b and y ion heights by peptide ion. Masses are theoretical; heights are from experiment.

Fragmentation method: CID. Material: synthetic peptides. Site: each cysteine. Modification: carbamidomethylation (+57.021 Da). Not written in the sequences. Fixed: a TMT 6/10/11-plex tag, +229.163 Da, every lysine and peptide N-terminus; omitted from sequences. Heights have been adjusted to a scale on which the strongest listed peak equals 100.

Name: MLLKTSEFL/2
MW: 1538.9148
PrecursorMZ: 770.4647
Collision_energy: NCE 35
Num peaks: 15
361.2107 10 b1
472.8220 15 b4^2
474.2948 11 b2
523.3458 8 b5^2
566.8619 14 b6^2
587.3788 8 b3
631.3831 100 b7^2
704.9174 34 b8^2
944.6367 3 b4
953.5505 12 y6
1045.6844 1 b5
1066.6345 11 y7
1132.7164 1 b6
1179.7186 12 y8
1261.7590 2 b7

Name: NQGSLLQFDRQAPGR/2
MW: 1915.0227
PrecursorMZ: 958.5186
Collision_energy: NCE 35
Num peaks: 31
329.1932 6 y3
344.2131 3 b1
400.2303 6 y4
472.2717 5 b2
473.7463 5 y8^2
528.2889 43 y5
529.2932 13 b3
594.3176 1 y10^2
616.3252 7 b4
684.3900 53 y6
694.3757 5 y12^2
722.8864 3 y13^2
729.4092 12 b5
758.9071 5 b11^2
786.9157 7 y14^2
794.4257 13 b12^2
799.4169 3 y7
842.4933 14 b6
871.4628 20 b14^2
946.4854 4 y8
970.5519 9 b7
1117.6204 8 b8
1187.6279 3 y10
1232.6472 100 b9
1300.7120 6 y11
1387.7440 1 y12
1388.7484 4 b10
1444.7655 2 y13
1516.8070 4 b11
1587.8441 9 b12
1741.9183 10 b14

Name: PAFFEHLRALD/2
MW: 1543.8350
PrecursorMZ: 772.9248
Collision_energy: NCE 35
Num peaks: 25
327.2230 1 b1
398.2601 6 b2
427.2299 1 y7^2
474.2671 4 y4
479.7528 10 b6^2
500.7642 3 y8^2
536.2949 7 b7^2
545.3285 10 b3
574.2984 2 y9^2
587.3511 4 y5
609.8170 3 y10^2
614.3455 24 b8^2
649.8640 31 b9^2
692.3969 39 b4
706.4060 100 b10^2
724.4100 26 y6
821.4395 25 b5
853.4526 4 y7
958.4984 9 b6
1000.5211 13 y8
1071.5825 5 b7
1147.5895 8 y9
1218.6266 3 y10
1227.6836 1 b8
1298.7207 1 b9

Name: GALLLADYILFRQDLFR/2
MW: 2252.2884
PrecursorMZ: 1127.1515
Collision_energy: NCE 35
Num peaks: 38
358.2288 5 b2
435.2714 21 y3
471.3128 12 b3
550.2984 1 y4
584.3969 20 b4
604.3510 2 y9^2
678.3569 4 y5
685.8826 17 y10^2
697.4810 17 b5
743.3961 2 y11^2
768.5181 10 b6
778.9146 1 y12^2
788.4766 2 b12^2
834.4581 3 y6
835.4567 2 y13^2
852.5059 1 b13^2
883.5450 84 b7
891.9987 3 y14^2
910.0194 12 b14^2
948.5407 3 y15^2
966.5615 3 b15^2
981.5265 6 y7
984.0593 10 y16^2
1040.0957 11 b16^2
1046.6084 8 b8
1094.6106 100 y8
1159.6924 9 b9
1207.6946 3 y9
1272.7765 14 b10
1370.7579 58 y10
1419.8448 3 b11
1485.7849 4 y11
1556.8220 3 y12
1575.9460 4 b12
1669.9060 3 y13
1704.0046 2 b13
1782.9901 1 y14
1819.0315 28 b14

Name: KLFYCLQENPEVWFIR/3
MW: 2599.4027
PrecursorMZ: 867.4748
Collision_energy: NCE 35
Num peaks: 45
288.2030 2 y2
294.2177 1 b1^2
350.7597 4 b2^2
360.7132 1 y5^2
424.2939 10 b3^2
425.2345 4 y6^2
435.2714 6 y3
473.7609 5 y7^2
505.8256 4 b4^2
530.7823 4 y8^2
585.8409 52 b5^2
587.4281 9 b1
621.3508 16 y4
642.3829 19 b6^2
659.3329 5 y10^2
700.5121 5 b2
706.4122 56 b7^2
715.8750 4 y11^2
720.4191 21 y5
770.9335 42 b8^2
795.8903 2 y12^2
827.9550 100 b9^2
847.5806 26 b3
849.4617 41 y6
876.4814 4 b10^2
877.4219 1 y13^2
941.0027 20 b11^2
946.5145 47 y7
950.9562 1 y14^2
990.5369 28 b12^2
1007.4982 2 y15^2
1010.6439 7 b4
1060.5575 33 y8
1083.5765 7 b13^2
1157.1107 10 b14^2
1170.6746 7 b5
1189.6000 23 y9
1213.6528 12 b15^2
1283.7587 10 b6
1317.6586 15 y10
1411.8173 2 b7
1430.7427 5 y11
1540.8597 1 b8
1590.7733 4 y12
1654.9027 5 b9